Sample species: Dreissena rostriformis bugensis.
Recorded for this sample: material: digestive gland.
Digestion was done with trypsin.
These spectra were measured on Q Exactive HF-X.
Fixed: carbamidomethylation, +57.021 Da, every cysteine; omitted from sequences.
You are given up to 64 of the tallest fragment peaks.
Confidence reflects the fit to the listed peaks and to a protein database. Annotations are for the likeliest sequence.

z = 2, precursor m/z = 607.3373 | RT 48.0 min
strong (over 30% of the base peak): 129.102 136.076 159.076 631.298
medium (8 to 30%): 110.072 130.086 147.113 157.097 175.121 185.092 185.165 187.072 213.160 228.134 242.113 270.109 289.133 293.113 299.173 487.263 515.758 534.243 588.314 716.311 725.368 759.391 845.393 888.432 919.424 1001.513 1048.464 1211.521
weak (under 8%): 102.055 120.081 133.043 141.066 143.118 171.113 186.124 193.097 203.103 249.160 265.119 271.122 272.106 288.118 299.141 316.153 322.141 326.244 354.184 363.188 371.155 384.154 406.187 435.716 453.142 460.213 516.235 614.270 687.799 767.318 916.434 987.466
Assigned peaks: y1 +R at 175.121; y4 +PNT at 487.263; y5 +T at 588.314; y6 +H at 725.368; y6^2 at 363.188; y7 +Y at 888.432; y8 +L at 1001.513; b2 +VI at 213.160; b3 +L at 326.244; y6-H2O^2 at 354.184; y7-H2O^2 at 435.716; a2 at 185.165; H immonium at 110.072; Y immonium at 136.076
Call: VILYHTPNTR, 0.99
Elemental formula: C55H88N16O15
Monoisotopic mass: 1212.6615 Da
Precursor mass error: -1.2 ppm
Intensity explained: 25%
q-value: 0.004
Precursor neutral mass: 1212.660 Da
Order not shown by the fragments: V1-I2, P7-T9
Likely interfering peptide: DATTGYYECKPQCAR, 3+, precursor 607.26. Ions: b2 at 187.072; b3 at 288.118; y3 at 406.187; y4 at 534.243; y5 at 631.298; y6 at 759.391; y7 at 919.424; y8 at 1048.464